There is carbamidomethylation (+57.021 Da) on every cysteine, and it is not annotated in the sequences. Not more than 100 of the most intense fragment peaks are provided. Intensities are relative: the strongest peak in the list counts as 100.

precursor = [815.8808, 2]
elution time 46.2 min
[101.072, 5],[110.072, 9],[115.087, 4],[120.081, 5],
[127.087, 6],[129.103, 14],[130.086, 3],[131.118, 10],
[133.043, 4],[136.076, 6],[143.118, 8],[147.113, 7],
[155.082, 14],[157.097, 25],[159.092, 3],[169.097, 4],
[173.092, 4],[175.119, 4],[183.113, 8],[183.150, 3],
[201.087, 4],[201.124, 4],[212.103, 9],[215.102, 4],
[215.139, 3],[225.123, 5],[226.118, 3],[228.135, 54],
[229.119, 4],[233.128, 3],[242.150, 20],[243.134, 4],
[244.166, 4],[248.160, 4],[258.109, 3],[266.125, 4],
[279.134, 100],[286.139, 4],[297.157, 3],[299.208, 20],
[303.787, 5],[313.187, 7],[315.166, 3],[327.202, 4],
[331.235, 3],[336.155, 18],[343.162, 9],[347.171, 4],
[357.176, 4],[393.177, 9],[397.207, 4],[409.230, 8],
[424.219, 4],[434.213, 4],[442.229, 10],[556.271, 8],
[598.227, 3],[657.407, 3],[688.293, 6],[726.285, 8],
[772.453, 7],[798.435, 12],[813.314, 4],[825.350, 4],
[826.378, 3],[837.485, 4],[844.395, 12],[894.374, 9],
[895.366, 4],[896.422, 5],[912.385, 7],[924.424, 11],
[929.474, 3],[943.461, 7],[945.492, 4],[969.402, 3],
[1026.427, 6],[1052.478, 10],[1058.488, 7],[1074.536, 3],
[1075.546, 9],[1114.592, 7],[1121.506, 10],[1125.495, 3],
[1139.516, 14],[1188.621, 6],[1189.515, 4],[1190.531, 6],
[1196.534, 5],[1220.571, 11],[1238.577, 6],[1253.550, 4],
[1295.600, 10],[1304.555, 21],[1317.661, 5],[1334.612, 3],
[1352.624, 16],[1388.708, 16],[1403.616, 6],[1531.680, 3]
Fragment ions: 279.134 = y2 +PY; 336.155 = y3 +G; 393.177 = y4 +G; 844.395 = y8; 943.461 = y9 +V; 1058.488 = y10 +D; 1189.515 = y11 +M; 1304.555 = y12 +D; 1403.616 = y13 +V; 1531.680 = y15 +GA; 157.097 = b2 +VG; 228.135 = b3 +A; 327.202 = b4 +V; 442.229 = b5 +D; 688.293 = b7 +MD; 924.424 = b9 +VH; 1052.478 = b10 +Q; 1139.516 = b11 +S; 1238.577 = b12 +V; 1295.600 = b13 +G; 1352.624 = b14 +G; 826.378 = y8-H2O; 424.219 = b5-H2O; 1121.506 = b11-H2O; 1220.571 = b12-H2O; 1334.612 = b14-H2O; 129.103 = a2; 299.208 = a4; 896.422 = a9; 127.087 = internal GP-CO; 155.082 = internal GP; 212.103 = internal GGP; 215.102 = internal VD; 266.125 = internal HQ; 286.139 = internal AVD; 297.157 = internal QSV-H2O; 315.166 = internal QSV; 343.162 = internal GAVD; 101.072 = immonium Q; 110.072 = immonium H; 136.076 = immonium Y
Top candidate: VGAVDMDVHQSVGGPY
P(correct): 0.99
Modifications: none
Monoisotopic mass: 1629.7457 Da
Precursor mass error: +0.8 ppm
Share of listed intensity explained: 61%
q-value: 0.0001
From protein: protein disulfide-isomerase (LOC116298807, A0A6P8I3T1)
Precursor neutral mass: 1629.747 Da
Order taken from the database: P15-Y16

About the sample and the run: Sample: Actinia fragacea. Recorded for this sample: extract: SDT buffer protein extract, trypsin digest. Digestion of the proteins employed trypsin. The measurements used Q Exactive HF as the mass spectrometer and HCD for fragmentation.